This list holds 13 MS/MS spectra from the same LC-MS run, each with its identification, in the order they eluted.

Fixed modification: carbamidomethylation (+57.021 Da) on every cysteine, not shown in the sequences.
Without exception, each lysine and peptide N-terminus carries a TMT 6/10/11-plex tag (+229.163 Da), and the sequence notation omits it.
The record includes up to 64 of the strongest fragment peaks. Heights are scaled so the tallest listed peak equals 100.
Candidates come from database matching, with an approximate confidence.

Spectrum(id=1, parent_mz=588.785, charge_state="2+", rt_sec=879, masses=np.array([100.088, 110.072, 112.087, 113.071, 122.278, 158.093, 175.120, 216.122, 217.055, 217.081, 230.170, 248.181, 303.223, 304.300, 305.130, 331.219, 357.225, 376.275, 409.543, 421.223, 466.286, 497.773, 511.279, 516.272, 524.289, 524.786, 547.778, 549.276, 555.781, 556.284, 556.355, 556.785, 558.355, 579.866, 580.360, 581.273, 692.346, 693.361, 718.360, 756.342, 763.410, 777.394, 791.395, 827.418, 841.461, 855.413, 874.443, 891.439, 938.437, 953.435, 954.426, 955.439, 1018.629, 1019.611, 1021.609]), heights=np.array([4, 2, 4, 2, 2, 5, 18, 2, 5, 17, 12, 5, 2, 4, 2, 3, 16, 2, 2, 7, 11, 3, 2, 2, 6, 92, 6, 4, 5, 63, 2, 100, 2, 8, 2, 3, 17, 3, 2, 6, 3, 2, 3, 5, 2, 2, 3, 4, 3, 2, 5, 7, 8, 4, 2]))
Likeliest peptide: TYM[Oxidation]DVM[Oxidation]R
Confidence in the match: strong
Mods: oxidation on M3 and oxidation on M6
Molecular formula: C46[13C]4H82N11[15N]O16S2
Calculated mass: 1175.5518 Da
Matched intensity: 41%
Cleavages seen: 4 of 6
Observed mass: 1175.555 Da
Matched peaks: parent-64^2 at 556.785, y(1) at 175.120, b(4)-64 at 692.346, y(3)-64 at 357.225, intact tag at 230.170, a(2) at 466.286, y(3) at 421.223, b(4) at 756.342, y(1)-17 at 158.093, a(5) at 827.418, R-17 immonium at 112.087, b(1) at 331.219, a(1) at 303.223, b(5) at 855.413, y(2)-17 at 305.130

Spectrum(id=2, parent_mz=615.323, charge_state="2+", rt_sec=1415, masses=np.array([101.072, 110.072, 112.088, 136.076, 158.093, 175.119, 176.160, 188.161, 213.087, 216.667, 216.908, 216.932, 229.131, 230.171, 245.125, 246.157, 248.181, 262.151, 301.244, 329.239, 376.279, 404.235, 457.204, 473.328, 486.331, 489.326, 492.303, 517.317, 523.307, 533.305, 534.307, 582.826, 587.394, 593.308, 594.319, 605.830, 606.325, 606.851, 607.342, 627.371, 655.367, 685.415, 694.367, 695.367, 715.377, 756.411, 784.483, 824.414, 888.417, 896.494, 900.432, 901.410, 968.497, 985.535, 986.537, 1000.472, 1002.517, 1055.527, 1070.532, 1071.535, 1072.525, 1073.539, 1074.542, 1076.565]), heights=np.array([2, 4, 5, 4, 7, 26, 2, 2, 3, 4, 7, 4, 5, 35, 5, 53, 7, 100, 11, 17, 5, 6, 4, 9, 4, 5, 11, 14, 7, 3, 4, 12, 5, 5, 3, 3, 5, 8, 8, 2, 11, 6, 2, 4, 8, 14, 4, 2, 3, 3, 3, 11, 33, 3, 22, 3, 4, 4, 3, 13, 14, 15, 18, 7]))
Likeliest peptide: VYYTPDSR
Confidence in the match: very strong
Mods: only the fixed ones
Molecular formula: C53[13C]4H85N12[15N]O17
Calculated mass: 1228.6291 Da
Matched intensity: 48%
Cleavages seen: 6 of 7
Observed mass: 1228.631 Da
Matched peaks: y(2) at 262.151, intact tag at 230.171, b(6) at 968.497, y(1) at 175.119, b(1) at 329.239, b(4) at 756.411, a(1) at 301.244, b(3) at 655.367, y(7) at 901.410, b(2) at 492.303, y(1)-17 at 158.093, R-17 immonium at 112.088, y(2)-17 at 245.125, Y immonium at 136.076, y(4)-17 at 457.204, b(7) at 1055.527, internal PD at 213.087, a(3) at 627.371

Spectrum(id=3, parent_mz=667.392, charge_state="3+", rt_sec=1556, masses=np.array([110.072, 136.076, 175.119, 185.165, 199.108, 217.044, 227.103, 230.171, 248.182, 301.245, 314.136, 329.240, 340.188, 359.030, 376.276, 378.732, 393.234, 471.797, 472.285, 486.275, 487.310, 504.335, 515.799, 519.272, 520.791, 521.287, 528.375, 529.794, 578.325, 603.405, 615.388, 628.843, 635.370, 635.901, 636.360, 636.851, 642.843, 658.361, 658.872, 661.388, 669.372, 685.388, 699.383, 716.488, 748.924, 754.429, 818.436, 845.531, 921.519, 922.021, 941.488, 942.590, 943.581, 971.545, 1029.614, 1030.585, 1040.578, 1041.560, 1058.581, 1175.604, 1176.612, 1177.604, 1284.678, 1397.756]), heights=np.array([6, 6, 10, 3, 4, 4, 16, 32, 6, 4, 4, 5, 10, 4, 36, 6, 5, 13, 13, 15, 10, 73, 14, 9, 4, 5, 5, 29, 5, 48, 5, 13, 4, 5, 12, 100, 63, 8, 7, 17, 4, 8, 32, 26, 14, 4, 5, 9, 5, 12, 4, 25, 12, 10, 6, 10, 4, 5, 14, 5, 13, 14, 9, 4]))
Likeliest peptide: RLQESQSPELVQK
Confidence in the match: very strong
Mods: only the fixed ones
Molecular formula: C81[13C]8H152N22[15N]2O27
Calculated mass: 1999.1468 Da
Matched intensity: 63%
Cleavages seen: 8 of 12
Observed mass: 1999.154 Da
Matched peaks: y(2) at 504.335, b(9)^2 at 642.843, y(3) at 603.405, y(1) at 376.276, intact tag at 230.171, b(10)^2 at 699.383, b(7)^2 at 529.794, y(4) at 716.488, y(6) at 942.590, parent-18^3 at 661.388, internal PE at 227.103, b(6)^2 at 486.275, b(7) at 1058.581, b(11)^2 at 748.924, y(6)^2 at 471.797, a(7) at 1030.585, y(2)-17 at 487.310, b(6) at 971.545, internal PEL at 340.188, y(5) at 845.531, b(9) at 1284.678, b(4)^2 at 378.732, y(7) at 1029.614, b(7)-17 at 1041.560, b(8)^2 at 578.325, b(7)-17^2 at 521.287, b(7)-18 at 1040.578, b(7)-18^2 at 520.791, internal SPE at 314.136, b(10) at 1397.756, internal PE-28 at 199.108

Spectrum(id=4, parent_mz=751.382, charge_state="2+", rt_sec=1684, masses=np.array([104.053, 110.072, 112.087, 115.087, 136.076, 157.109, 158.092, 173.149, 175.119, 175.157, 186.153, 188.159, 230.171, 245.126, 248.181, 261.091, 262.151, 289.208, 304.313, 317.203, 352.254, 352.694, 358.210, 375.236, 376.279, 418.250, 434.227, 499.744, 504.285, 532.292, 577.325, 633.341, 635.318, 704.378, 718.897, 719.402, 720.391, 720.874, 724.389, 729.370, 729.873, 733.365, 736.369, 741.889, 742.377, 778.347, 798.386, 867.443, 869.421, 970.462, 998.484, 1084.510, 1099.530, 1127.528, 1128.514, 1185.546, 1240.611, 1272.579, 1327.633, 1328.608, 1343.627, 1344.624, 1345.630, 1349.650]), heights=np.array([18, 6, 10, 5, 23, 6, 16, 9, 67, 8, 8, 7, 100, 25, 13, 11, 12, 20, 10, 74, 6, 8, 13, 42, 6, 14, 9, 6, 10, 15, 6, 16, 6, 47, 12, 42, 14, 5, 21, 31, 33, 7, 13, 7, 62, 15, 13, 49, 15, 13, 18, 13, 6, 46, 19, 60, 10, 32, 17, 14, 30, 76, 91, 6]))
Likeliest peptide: STNTAYMELSR
Confidence in the match: very strong
Mods: only the fixed ones
Molecular formula: C60[13C]4H105N16[15N]O22S
Calculated mass: 1500.7445 Da
Matched intensity: 59%
Cleavages seen: 10 of 10
Protein: Ig-like domain-containing protein (A0ABK0LGP7)
Observed mass: 1500.749 Da
Matched peaks: intact tag at 230.171, b(1) at 317.203, y(1) at 175.119, parent-18^2 at 742.377, y(10) at 1185.546, b(6) at 867.443, b(5) at 704.378, b(8) at 1127.528, y(3) at 375.236, y(2)-17 at 245.126, Y immonium at 136.076, a(1) at 289.208, b(7) at 998.484, M immonium at 104.053, b(10) at 1327.633, y(1)-17 at 158.092, b(4) at 633.341, y(7) at 869.421, b(3) at 532.292, b(2) at 418.250, y(6) at 798.386, y(3)-17 at 358.210, y(8) at 970.462, y(9) at 1084.510, y(2) at 262.151, internal ME at 261.091, b(9) at 1240.611, R-17 immonium at 112.087, y(1)-18 at 157.109, y(5) at 635.318, a(8) at 1099.530

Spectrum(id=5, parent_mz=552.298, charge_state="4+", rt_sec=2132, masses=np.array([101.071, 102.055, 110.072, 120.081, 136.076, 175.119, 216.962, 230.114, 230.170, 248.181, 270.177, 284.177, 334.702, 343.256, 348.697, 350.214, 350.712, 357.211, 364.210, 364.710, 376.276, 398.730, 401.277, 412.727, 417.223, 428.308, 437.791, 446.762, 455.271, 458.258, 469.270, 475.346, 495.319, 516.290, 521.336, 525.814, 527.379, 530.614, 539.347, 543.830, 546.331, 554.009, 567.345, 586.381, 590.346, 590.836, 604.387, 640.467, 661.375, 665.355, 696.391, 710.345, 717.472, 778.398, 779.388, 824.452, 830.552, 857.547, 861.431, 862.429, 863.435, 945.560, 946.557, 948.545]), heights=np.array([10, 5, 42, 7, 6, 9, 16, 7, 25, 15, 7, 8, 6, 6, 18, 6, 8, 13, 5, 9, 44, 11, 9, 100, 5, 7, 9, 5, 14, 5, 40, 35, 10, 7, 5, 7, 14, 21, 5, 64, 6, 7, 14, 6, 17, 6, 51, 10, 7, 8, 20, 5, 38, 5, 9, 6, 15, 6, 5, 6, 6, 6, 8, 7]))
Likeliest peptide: VVVLM[Oxidation]GSTSDLGHCEK
Confidence in the match: strong
Mods: oxidation on M5
Molecular formula: C88[13C]8H162N22[15N]2O30S2
Calculated mass: 2205.1539 Da
Matched intensity: 17%
Cleavages seen: 6 of 15
Observed mass: 2205.163 Da
Matched peaks: y(1) at 376.276, H immonium at 110.072, intact tag at 230.170, b(3) at 527.379, b(4) at 640.467, y(3) at 665.355, b(2) at 428.308, y(11)^2 at 710.345, E immonium at 102.055
Probably mixed in: LSHEQLLEVK/3 at m/z 552.00, with y(2) at 475.346, b(3) at 567.345, y(3) at 604.387, b(4) at 696.391, y(4) at 717.472, b(5) at 824.452

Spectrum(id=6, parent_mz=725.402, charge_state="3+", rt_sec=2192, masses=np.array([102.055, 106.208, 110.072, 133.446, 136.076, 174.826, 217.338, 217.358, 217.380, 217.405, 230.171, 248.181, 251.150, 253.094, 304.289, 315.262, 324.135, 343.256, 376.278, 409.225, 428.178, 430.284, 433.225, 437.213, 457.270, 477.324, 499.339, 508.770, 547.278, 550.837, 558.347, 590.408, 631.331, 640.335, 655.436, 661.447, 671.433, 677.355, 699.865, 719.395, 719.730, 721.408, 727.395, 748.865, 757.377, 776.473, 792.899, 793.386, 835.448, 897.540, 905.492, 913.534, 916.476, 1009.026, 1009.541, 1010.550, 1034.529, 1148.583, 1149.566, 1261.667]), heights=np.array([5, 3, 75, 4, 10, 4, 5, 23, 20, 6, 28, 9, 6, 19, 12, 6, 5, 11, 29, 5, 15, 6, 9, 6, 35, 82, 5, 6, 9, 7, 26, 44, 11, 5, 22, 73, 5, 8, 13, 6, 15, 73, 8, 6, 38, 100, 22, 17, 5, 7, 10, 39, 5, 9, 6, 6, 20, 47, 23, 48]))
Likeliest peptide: LSQYPSENLHDAITK
Confidence in the match: very strong
Mods: only the fixed ones
Molecular formula: C91[13C]8H158N22[15N]2O30
Calculated mass: 2173.1785 Da
Matched intensity: 78%
Cleavages seen: 13 of 14
Observed mass: 2173.184 Da
Matched peaks: y(5) at 776.473, y(2) at 477.324, H immonium at 110.072, b(4) at 721.408, y(4) at 661.447, b(9) at 1261.667, b(8) at 1148.583, y(3) at 590.408, y(6) at 913.534, b(11)^2 at 757.377, y(6)^2 at 457.270, y(1) at 376.278, intact tag at 230.171, b(3) at 558.347, b(12)^2 at 792.899, b(7) at 1034.529, internal HD at 253.094, parent-17^3 at 719.730, internal PSEN at 428.178, b(10)^2 at 699.865, b(1) at 343.256, Y immonium at 136.076, b(6) at 905.492, y(11)^2 at 727.395, a(1) at 315.262, b(11)-17^2 at 748.865, internal LHDA at 437.213, parent-18^3 at 719.395, b(2) at 430.284, internal LH at 251.150, y(14)^2 at 916.476, E immonium at 102.055

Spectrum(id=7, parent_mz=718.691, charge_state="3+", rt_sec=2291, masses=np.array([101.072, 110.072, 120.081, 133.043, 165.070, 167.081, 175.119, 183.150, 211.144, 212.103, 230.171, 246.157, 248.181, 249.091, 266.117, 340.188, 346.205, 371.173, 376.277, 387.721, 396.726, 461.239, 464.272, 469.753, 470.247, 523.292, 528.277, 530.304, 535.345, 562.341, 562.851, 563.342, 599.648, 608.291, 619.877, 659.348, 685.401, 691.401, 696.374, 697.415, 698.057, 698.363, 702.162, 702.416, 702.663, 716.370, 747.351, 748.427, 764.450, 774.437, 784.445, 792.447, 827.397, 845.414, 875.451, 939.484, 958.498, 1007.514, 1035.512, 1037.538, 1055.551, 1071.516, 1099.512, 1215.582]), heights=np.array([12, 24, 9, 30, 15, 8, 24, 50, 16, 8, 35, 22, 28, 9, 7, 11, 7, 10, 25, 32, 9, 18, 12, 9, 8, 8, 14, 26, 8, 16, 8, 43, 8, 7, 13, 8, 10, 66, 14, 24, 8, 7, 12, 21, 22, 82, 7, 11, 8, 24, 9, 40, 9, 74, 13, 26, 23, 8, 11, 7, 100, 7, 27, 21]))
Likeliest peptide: FSVQTM[Oxidation]CPIEGEGNIAR
Confidence in the match: very strong
Mods: oxidation on M6
Molecular formula: C88[13C]4H149N24[15N]O30S2
Calculated mass: 2153.0448 Da
Matched intensity: 68%
Cleavages seen: 13 of 16
Observed mass: 2153.051 Da
Matched peaks: y(10) at 1055.551, y(7) at 716.370, y(8) at 845.414, b(4) at 691.401, internal PI-28 at 183.150, b(3) at 563.342, b(5) at 792.447, intact tag at 230.171, C(cam) immonium at 133.043, b(7) at 1099.512, b(6) at 939.484, y(5) at 530.304, b(5)-18 at 774.437, y(1) at 175.119, y(9) at 958.498, y(2) at 246.157, y(11) at 1215.582, internal PI at 211.144, y(10)^2 at 528.277, Q immonium at 101.072, b(2) at 464.272, b(7)-64 at 1035.512, internal PIE at 340.188, internal CPI at 371.173, F immonium at 120.081, y(8)-18 at 827.397, internal TM[Oxidation] at 249.091, y(6) at 659.348, a(3) at 535.345, a(5) at 764.450, y(7)-18 at 698.363, y(11)^2 at 608.291, y(10)-18 at 1037.538, a(7) at 1071.516

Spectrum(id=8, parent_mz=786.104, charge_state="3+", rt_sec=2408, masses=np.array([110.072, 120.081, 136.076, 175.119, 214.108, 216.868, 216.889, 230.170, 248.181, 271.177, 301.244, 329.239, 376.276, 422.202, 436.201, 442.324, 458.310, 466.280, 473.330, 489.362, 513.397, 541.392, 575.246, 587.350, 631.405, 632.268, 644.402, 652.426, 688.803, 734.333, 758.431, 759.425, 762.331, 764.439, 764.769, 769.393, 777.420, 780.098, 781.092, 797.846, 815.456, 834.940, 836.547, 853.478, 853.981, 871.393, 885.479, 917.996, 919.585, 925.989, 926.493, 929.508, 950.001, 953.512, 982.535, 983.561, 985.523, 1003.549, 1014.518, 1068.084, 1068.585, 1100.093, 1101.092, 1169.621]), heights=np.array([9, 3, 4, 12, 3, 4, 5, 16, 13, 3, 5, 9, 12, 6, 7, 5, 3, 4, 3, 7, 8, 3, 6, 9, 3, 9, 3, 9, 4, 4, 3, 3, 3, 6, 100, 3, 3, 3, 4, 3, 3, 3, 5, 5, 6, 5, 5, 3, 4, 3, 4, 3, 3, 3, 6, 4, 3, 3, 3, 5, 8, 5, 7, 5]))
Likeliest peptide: VLVM[Oxidation]GATNRPQELDEAVLR
Confidence in the match: very strong
Mods: oxidation on M4
Molecular formula: C98[13C]4H175N28[15N]O32S
Calculated mass: 2355.2783 Da
Matched intensity: 48%
Cleavages seen: 10 of 18
Observed mass: 2355.290 Da
Matched peaks: parent-64^3 at 764.769, intact tag at 230.170, y(1) at 175.119, y(5) at 587.350, b(1) at 329.239, a(3) at 513.397, b(2) at 442.324, y(10) at 1169.621, a(1) at 301.244, b(14)^2 at 885.479, y(8)-18 at 926.493, b(3) at 541.392, parent-18^3 at 780.098, b(16)^2 at 985.523, y(2)-17 at 271.177, y(15)^2 at 834.940, y(4) at 458.310, y(7) at 815.456, b(15)^2 at 950.001

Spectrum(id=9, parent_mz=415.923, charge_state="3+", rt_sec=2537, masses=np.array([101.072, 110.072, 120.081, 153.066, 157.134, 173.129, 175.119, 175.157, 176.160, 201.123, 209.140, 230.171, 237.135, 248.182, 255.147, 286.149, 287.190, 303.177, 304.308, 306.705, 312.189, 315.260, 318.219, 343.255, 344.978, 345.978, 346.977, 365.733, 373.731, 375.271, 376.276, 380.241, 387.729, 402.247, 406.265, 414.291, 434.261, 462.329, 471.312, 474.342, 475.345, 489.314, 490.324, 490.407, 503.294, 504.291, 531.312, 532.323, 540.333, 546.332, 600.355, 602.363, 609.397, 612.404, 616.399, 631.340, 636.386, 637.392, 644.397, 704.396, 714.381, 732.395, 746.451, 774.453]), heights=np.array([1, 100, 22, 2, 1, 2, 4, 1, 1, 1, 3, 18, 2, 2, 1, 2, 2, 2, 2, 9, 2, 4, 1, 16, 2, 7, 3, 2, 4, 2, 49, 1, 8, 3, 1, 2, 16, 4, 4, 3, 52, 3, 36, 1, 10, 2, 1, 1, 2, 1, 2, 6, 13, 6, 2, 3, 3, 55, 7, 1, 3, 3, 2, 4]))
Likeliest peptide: GFPLVTVQR
Confidence in the match: strong
Mods: only the fixed ones
Molecular formula: C55[13C]4H97N14[15N]O14
Calculated mass: 1244.7444 Da
Matched intensity: 18%
Cleavages seen: 8 of 8
Protein: Leucyl-cystinyl aminopeptidase (Lnpep, P97629)
Observed mass: 1244.747 Da
Matched peaks: F immonium at 120.081, intact tag at 230.171, b(2) at 434.261, y(4) at 503.294, b(4) at 644.397, y(5) at 602.363, y(1) at 175.119, y(3) at 402.247, a(4) at 616.399, y(2) at 303.177, y(2)-17 at 286.149, b(1) at 287.190, a(2) at 406.265, Q immonium at 101.072, b(3) at 531.312

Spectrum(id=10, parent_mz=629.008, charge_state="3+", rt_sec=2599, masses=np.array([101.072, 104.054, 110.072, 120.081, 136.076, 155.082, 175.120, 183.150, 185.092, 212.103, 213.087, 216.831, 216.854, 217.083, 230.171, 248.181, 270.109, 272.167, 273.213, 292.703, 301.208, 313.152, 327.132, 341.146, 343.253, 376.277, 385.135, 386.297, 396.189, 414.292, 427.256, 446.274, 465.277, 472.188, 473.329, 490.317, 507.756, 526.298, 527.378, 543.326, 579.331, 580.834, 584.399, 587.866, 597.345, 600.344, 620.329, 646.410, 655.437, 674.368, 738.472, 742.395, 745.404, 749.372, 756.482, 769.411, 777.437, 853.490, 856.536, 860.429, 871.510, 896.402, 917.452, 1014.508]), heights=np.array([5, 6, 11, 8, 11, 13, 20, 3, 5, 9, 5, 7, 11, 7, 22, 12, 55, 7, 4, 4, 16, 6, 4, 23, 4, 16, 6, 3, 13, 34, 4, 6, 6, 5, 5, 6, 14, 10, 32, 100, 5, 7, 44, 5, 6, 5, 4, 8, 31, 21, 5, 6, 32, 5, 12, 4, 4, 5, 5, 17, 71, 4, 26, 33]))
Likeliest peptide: ALIGATDPGDAMPGTIR
Confidence in the match: very strong
Mods: only the fixed ones
Molecular formula: C78[13C]4H138N21[15N]O26S
Calculated mass: 1883.9978 Da
Matched intensity: 76%
Cleavages seen: 14 of 16
Protein: Nucleoside diphosphate kinase (Nme3, A6HCY6)
Observed mass: 1884.002 Da
Matched peaks: y(5) at 543.326, b(7) at 871.510, internal DPG at 270.109, b(4) at 584.399, b(2) at 414.292, y(10) at 1014.508, b(3) at 527.378, y(7) at 745.404, b(5) at 655.437, y(9) at 917.452, internal PGDA at 341.146, intact tag at 230.171, y(6) at 674.368, y(1) at 175.120, y(8) at 860.429, b(1) at 301.208, y(10)^2 at 507.756, internal PG at 155.082, b(6) at 756.482, y(5)-17 at 526.298, y(5)^2 at 272.167, internal TD at 217.083, y(4) at 446.274, M immonium at 104.054, internal DPGD at 385.135, b(6)-18 at 738.472, internal PGDAM at 472.188, internal DP at 213.087, internal DP-28 at 185.092, a(1) at 273.213, a(2) at 386.297

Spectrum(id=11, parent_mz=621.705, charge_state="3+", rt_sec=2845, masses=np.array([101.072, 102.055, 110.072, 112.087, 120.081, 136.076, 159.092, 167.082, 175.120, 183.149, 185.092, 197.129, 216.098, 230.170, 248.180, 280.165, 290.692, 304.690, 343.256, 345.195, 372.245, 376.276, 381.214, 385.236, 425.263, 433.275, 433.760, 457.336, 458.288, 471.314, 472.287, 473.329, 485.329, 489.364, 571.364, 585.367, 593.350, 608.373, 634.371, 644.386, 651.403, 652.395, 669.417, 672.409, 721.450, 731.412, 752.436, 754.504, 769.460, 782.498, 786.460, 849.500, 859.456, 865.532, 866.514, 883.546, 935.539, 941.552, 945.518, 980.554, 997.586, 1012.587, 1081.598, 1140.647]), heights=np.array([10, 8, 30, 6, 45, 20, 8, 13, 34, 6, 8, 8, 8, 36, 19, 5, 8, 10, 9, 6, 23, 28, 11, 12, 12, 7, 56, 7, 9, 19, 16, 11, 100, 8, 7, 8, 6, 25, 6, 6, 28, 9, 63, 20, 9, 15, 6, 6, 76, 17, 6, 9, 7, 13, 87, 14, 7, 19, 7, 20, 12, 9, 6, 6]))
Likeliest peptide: AALPSLTNPPSLSPIR
Confidence in the match: very strong
Mods: only the fixed ones
Molecular formula: C81[13C]4H144N21[15N]O24
Calculated mass: 1862.0828 Da
Matched intensity: 61%
Cleavages seen: 11 of 15
Protein: Huntingtin (Htt, P51111)
Observed mass: 1862.093 Da
Matched peaks: b(3) at 485.329, y(8) at 866.514, y(7) at 769.460, b(5) at 669.417, y(8)^2 at 433.760, intact tag at 230.170, y(1) at 175.120, b(5)-18 at 651.403, b(2) at 372.245, y(6) at 672.409, y(9) at 980.554, b(6) at 782.498, y(4) at 472.287, b(7) at 883.546, b(7)-18 at 865.532, internal PS-18 at 167.082, y(7)^2 at 385.236, b(8) at 997.586, y(8)-17 at 849.500, internal PS at 185.092, internal TN at 216.098, y(5) at 585.367, a(3) at 457.336, y(7)-17 at 752.436, a(6) at 754.504, R-17 immonium at 112.087, y(10) at 1081.598

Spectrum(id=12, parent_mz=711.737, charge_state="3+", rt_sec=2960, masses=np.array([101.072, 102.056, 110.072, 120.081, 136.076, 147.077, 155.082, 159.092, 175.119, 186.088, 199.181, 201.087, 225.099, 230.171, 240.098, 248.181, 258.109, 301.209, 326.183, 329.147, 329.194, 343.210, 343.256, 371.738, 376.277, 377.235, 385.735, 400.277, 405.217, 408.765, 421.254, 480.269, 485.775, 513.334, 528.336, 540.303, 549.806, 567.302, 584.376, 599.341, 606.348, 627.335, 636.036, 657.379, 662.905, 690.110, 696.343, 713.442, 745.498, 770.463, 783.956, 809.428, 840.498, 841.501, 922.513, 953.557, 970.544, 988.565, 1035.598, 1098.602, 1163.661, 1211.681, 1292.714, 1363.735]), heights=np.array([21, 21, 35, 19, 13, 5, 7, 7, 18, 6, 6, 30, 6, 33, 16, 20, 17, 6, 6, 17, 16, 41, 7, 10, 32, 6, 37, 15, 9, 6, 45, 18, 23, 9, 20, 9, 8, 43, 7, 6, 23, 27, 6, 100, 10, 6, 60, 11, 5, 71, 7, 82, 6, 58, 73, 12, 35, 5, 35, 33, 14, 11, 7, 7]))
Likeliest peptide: AVQEIAEQLLLESHPAR
Confidence in the match: very strong
Mods: only the fixed ones
Molecular formula: C91[13C]4H158N25[15N]O29
Calculated mass: 2132.1793 Da
Matched intensity: 69%
Cleavages seen: 15 of 16
Protein: Dystonin (Dst, A0A8I5ZQD4)
Observed mass: 2132.189 Da
Matched peaks: b(4) at 657.379, y(7) at 809.428, y(8) at 922.513, b(5) at 770.463, y(6) at 696.343, b(6) at 841.501, y(5) at 567.302, y(3) at 343.210, y(9) at 1035.598, H immonium at 110.072, b(7) at 970.544, b(8) at 1098.602, intact tag at 230.171, internal AE at 201.087, E immonium at 102.056, Q immonium at 101.072, b(3) at 528.336, y(4) at 480.269, y(1) at 175.119, internal QE at 258.109, internal AEQ at 329.147, internal QE-18 at 240.098, b(2) at 400.277, y(10) at 1163.661, b(9) at 1211.681, y(7)^2 at 405.217, y(12) at 1363.735, y(3)-17 at 326.183, b(1) at 301.209, internal SH at 225.099

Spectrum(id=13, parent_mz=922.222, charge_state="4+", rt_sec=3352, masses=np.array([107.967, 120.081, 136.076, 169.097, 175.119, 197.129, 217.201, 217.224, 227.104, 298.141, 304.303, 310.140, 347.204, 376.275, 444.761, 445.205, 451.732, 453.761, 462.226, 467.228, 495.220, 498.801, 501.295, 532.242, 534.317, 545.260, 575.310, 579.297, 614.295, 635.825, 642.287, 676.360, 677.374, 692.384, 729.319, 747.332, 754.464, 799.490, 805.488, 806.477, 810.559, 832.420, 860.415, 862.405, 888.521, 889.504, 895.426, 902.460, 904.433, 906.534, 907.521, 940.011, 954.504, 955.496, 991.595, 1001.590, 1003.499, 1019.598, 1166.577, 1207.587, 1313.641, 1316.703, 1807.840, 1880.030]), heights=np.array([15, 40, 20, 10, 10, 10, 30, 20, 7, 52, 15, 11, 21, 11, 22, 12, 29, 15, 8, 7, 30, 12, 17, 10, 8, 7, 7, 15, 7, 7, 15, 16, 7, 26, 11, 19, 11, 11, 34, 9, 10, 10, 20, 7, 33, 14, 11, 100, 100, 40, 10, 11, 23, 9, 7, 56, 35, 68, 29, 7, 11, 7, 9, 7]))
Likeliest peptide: DYALLTLPAEFSSQLPPDGGAFYTPETIDTAR
Confidence in the match: strong
Mods: only the fixed ones
Molecular formula: C165[13C]4H254N37[15N]O54
Calculated mass: 3684.8402 Da
Matched intensity: 58%
Cleavages seen: 13 of 31
Protein: HEAT repeat containing 5B (Heatr5b, A0ABK0LGW6)
Observed mass: 3684.859 Da
Matched peaks: y(17)^2 at 904.433, y(8) at 902.460, b(7) at 1019.598, b(7)-18 at 1001.590, internal PAE at 298.141, F immonium at 120.081, y(9) at 1003.499, internal PPDGGA at 495.220, y(8)^2 at 451.732, y(10) at 1166.577, b(4) at 692.384, y(3) at 347.204, Y immonium at 136.076, y(6) at 676.360, b(3) at 579.297, y(4)-17 at 445.205, internal PPD at 310.140, y(11) at 1313.641, y(17)-18^2 at 895.426, internal PAEFS at 532.242, y(1) at 175.119, internal PA at 169.097, y(17) at 1807.840, y(4) at 462.226, y(5) at 575.310, internal PE at 227.104

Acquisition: In terms of species, the sample is from Rattus norvegicus. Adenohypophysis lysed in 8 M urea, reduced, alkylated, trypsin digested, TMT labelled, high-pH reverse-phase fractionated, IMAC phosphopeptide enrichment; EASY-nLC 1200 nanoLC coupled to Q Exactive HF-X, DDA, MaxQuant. Experimental condition: material: adenohypophysis; multiplexed conditions: negative control and GnRH (gonadorelin) treated. Proteolysis was carried out with trypsin. The method of fragmentation was HCD.